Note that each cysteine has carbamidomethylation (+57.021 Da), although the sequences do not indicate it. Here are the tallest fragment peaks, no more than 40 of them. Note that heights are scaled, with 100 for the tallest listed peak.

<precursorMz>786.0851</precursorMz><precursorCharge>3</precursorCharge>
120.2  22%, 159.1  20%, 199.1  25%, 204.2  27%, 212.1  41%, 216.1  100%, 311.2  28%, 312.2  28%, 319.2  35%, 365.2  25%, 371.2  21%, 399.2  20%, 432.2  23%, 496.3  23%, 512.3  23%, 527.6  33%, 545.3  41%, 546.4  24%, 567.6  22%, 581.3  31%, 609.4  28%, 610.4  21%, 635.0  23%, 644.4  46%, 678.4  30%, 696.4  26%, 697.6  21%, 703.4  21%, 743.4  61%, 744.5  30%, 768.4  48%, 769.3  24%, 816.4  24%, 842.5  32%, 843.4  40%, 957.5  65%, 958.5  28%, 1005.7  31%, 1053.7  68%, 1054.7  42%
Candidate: TNMPPGPFISFNPNVVVLLDGK
ID confidence: high
Mods: none; Molecular formula: C109H170N26O30S; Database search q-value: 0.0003; Protein: Allene oxide synthase 1, chloroplastic (AOS1, K4BV52); Location: 115-136; Neutral mass: 2355.233 Da; Order not shown by the fragments: T1-N2, P5-N12, P13-V15, G21-K22
Fragment ions:
204.2 y2+
319.2 y3+
432.2 y4+
545.3 y5+
644.4 y6+
743.4 y7+
1053.7 y10+
527.6 y10++
957.5 y18++
1005.7 y19++
216.1 b2+
199.1 b2-NH3+
581.3 b6-NH3+
678.4 b7-NH3+
842.5 y8+ or b8+
120.2 Imm-F
744.5 y7+ isotope
1054.7 y10+ isotope

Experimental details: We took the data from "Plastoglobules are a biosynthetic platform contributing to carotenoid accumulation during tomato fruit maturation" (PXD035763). This one is from Solanum lycopersicum. Experimental condition: strain: Micro-Tom; material: fruit plastoglobules. Proteins were subjected to digestion with trypsin. What were the spectra measured on? Orbitrap Exploris 480. MS2 resolution: low (0.5 m/z tolerance).